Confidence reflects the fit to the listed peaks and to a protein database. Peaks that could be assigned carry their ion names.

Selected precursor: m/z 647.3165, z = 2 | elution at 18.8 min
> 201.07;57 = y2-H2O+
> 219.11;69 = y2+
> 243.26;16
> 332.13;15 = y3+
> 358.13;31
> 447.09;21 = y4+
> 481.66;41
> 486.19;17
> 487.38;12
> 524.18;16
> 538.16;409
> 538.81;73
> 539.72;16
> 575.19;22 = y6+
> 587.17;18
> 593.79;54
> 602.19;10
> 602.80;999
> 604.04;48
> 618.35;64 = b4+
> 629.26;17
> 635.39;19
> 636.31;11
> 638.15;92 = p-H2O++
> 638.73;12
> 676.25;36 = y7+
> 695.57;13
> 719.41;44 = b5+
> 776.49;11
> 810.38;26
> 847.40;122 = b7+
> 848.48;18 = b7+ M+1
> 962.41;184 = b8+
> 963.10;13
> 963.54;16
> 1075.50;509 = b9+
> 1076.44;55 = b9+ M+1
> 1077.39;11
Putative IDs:
1) [+229.1629]-AADMTGADIEA (secure)
Modified residues: a TMT 6/10/11-plex tag on the N-terminus; Formula: C50[13C]4H89N12[15N]O21S; Monoisotopic mass: 1292.6121 Da; Taxon: Escherichia coli; Precursor neutral mass: 1292.618 Da; Specificity: one end was not made by the enzyme; Order taken from the database: A1-M4, G6-A7, E10-A11

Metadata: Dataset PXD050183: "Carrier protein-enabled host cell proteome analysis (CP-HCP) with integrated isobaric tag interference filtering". The specimen is from Escherichia coli. Sample conditions: strain: DH5-alpha; material: cell lysate digest; medium: LB broth. Digestion protease: trypsin. Mass spectrometer: Orbitrap Fusion. Fragmentation method: CID. Expect fragment mass errors of up to 0.5 m/z.